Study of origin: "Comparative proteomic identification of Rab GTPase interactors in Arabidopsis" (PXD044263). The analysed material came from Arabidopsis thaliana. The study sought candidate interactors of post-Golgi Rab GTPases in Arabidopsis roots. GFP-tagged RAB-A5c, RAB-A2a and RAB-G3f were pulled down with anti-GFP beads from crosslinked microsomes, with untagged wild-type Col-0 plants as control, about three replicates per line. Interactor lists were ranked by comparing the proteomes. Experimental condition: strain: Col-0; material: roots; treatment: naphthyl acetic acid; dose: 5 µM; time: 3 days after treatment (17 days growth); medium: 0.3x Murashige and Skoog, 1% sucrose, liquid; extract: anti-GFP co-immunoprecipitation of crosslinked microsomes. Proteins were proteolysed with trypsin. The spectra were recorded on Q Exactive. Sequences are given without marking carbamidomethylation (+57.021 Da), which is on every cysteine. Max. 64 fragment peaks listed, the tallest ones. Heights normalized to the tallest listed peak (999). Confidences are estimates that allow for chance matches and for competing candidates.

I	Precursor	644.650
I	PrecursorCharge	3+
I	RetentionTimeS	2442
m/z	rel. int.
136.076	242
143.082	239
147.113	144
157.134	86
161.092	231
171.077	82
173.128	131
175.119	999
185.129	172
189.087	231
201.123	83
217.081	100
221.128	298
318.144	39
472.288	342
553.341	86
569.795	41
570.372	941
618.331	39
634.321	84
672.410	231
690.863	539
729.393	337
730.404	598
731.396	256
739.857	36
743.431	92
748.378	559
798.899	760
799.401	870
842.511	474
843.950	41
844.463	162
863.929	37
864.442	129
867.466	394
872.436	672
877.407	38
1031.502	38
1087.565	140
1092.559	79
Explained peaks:
- 161.092: a(2)
- 171.077: b(2)-H2O
- 175.119: y(1)
- 189.087: b(2)
- 217.081: internal TD
- 318.144: b(3)-H2O
- 553.341: y(5)-NH3
- 569.795: y(9) 2+
- 570.372: y(5)
- 634.321: y(10) 2+
- 690.863: y(11) 2+
- 730.404: y(6)
- 739.857: y(12)-NH3 2+
- 748.378: y(12) 2+
- 798.899: y(13) 2+
- 799.401: y(13) 2+ iso1
- 863.929: y(14)-NH3 2+
- 867.466: y(7)
- 872.436: y(14) 2+
Interpretation: STFTDIERDHCPGLKR
Estimated confidence: confident, 99%
Mods: only the fixed ones | Chemical formula: C81H130N26O27S | Intensity explained: 66% | Backbone bonds with an ion: 10 of 15 | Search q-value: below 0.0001 | Stretches of unproven order: S1-T2, R8-D9, P12-K15